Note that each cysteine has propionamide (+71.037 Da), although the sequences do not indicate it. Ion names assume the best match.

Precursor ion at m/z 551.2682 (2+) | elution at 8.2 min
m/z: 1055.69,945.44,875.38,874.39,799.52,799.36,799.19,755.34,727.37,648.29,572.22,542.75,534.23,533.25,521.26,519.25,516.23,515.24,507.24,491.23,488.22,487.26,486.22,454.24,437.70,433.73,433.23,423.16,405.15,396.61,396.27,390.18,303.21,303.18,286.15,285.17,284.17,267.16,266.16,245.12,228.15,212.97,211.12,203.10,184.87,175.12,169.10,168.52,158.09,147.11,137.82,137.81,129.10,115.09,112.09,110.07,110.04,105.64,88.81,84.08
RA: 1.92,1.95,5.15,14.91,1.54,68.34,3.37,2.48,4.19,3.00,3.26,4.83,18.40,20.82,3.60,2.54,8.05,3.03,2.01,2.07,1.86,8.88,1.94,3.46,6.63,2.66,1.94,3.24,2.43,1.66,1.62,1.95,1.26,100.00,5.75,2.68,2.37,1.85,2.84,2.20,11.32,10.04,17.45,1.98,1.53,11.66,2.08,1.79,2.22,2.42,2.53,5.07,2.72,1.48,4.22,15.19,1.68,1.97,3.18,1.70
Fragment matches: 175.12 [y1 +R]; 303.18 [y2 +Q]; 519.25 [y4 +TD]; 648.29 [y5 +E]; 874.39 [y7 +PE]; 437.70 [y7++]; 228.15 [b2 +AR]; 454.24 [b4 +PE]; 799.36 [b7 +ETD]; 158.09 [y1-NH3]; 285.17 [y2-H2O]; 286.15 [y2-NH3]; 211.12 [b2-NH3]; 542.75 [precursor-NH3++]; 572.22 [internal PEETD]; 112.09 [imm. R-NH3]
Peptide call: ARPEETDQR
Match probability: 99%
Mods: none
Molecular formula: C43H72N16O18
Mass error: +0.7 ppm
Intensity explained: 60%
Bonds covered: 5 of 8
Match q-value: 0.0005
Protein: Glutamine--tRNA ligase (QARS1, Q3MHH4)
Taxon: Bos taurus
Neutral mass: 1100.522 Da
Order not shown by the fragments: A1-R2, P3-E4, T6-D7

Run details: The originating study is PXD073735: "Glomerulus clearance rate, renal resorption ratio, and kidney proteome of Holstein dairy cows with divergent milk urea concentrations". The sample was sourced from Bos taurus. Sample details: strain: German Holstein; material: kidney cortex and medulla; medium: total mixed ration, 15% crude protein. The protein sample was treated with trypsin for digestion. The data come from Q Exactive HF.